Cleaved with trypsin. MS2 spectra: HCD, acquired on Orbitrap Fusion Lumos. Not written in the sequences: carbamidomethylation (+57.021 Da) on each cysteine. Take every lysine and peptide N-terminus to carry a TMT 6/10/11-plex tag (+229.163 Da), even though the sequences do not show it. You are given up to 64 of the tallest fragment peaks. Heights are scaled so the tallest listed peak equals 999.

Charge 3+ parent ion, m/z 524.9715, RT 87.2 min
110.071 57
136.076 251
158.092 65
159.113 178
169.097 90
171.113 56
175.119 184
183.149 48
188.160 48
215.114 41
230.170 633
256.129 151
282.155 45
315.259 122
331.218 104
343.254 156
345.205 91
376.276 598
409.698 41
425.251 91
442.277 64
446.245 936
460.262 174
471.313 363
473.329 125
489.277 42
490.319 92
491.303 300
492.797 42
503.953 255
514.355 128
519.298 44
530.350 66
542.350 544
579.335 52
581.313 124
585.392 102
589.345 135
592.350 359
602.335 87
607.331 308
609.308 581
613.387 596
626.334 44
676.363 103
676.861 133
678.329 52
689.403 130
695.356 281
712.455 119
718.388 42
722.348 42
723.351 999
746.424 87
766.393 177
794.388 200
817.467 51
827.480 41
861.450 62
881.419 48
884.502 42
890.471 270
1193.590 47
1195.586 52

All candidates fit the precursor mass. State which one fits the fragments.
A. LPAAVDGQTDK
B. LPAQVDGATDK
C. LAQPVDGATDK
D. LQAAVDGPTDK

LQAAVDGPTDK, listed as D. The matched b and y ions number 4 for A, 4 for B, 5 for C and 14 for D.

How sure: 0.99
Annotated peaks: 230.170 cleaved tag; 256.129 int GPT; 315.259 a1; 343.254 b1; 345.205 y4 2+; 376.276 y1; 471.313 b2; 491.303 y2; 514.355 a3; 519.298 precursor-NH3 3+; 542.350 b3; 585.392 a4; 592.350 y3; 613.387 b4; 689.403 y4; 712.455 b5; 746.424 y5; 827.480 b6; 861.450 y6; 884.502 b7
Probable second peptide in the scan: TEFPLGR [z=2] - 175.119 y1; 442.277 y4; 460.262 b2; 589.345 y5; 607.331 b3; 718.388 y6; 817.467 b5